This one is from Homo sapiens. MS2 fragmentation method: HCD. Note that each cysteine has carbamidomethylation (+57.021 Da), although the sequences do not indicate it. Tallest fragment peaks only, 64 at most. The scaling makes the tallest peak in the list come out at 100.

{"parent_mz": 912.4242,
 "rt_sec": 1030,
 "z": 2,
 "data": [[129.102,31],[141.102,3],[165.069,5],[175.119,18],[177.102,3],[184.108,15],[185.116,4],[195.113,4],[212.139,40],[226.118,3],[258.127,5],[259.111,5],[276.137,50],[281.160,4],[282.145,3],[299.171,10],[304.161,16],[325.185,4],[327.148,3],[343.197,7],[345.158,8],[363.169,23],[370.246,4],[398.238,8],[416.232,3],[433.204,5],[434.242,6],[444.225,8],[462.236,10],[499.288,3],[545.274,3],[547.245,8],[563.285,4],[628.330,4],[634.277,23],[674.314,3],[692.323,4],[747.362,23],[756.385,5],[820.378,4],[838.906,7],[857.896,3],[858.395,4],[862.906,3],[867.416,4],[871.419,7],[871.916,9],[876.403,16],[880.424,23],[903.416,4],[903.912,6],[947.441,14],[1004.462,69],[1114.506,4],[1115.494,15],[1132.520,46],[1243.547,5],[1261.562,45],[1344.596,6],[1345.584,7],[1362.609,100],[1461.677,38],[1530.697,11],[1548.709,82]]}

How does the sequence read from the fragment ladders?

The neutral mass of the precursor (m/z 912.4242, 2+) is 1822.834 Da.

y series, read from the C-terminus, beginning at water plus a proton (19.018):
y1 175.119: +156.101 = R
y2 304.161: +129.042 = E
y3 433.204: +129.043 = E
y4 547.245: +114.041 = N
y5 634.277: +87.032 = S
y6 747.362: +113.085 = L/I
y7 876.403: +129.041 = E
y8 947.441: +71.038 = A
y9 1004.462: +57.021 = G
y10 1132.520: +128.058 = Q
y11 1261.562: +129.042 = E
y12 1362.609: +101.047 = T
y13 1461.677: +99.068 = V
y14 1548.709: +87.032 = S
Step from the last y ion to MH+: 275.13 = a mass that would fit F + Q, or K + M(+15.99)

The b series goes from the N-terminus, and its starting value is a proton (1.007):
b2 276.137: +275.130 = a mass that would fit F + Q, or K + M(+15.99)
b3 363.169: +87.032 = S
b4 462.236: +99.067 = V
b5 563.285: +101.049 = T
b6 692.323: +129.038 = E
b7 820.378: +128.055 = Q

So far the sequence reads (275.130 Da)SVTEQGAELSNEER, with masses in place of the unread parts. Any L could be I.

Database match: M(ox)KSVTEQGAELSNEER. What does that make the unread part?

275.130: M(ox)K, 275.130 by calculation
Peptide mass: 1822.837 Da (calculated).

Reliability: 0.99
Peaks accounted for: 175.119 y1; 304.161 y2; 433.204 y3; 547.245 y4; 634.277 y5; 747.362 y6; 876.403 y7; 947.441 y8; 1004.462 y9; 1132.520 y10; 1261.562 y11; 1362.609 y12; 1461.677 y13; 1548.709 y14; 838.906 y15^2; 276.137 b2; 363.169 b3; 462.236 b4; 563.285 b5; 692.323 b6; 820.378 b7; 858.395 y7-H2O; 1114.506 y10-H2O; 1115.494 y10-NH3; 1243.547 y11-H2O; 1344.596 y12-H2O; 1345.584 y12-NH3; 1530.697 y14-H2O; 212.139 b2-CH4SO; 258.127 b2-H2O; 259.111 b2-NH3; 299.171 b3-CH4SO; 345.158 b3-H2O; 398.238 b4-CH4SO; 444.225 b4-H2O; 499.288 b5-CH4SO; 545.274 b5-H2O; 628.330 b6-CH4SO; 674.314 b6-H2O; 756.385 b7-CH4SO; 434.242 a4; 880.424 p-CH4SO^2; 903.416 p-H2O^2; 903.912 p-NH3^2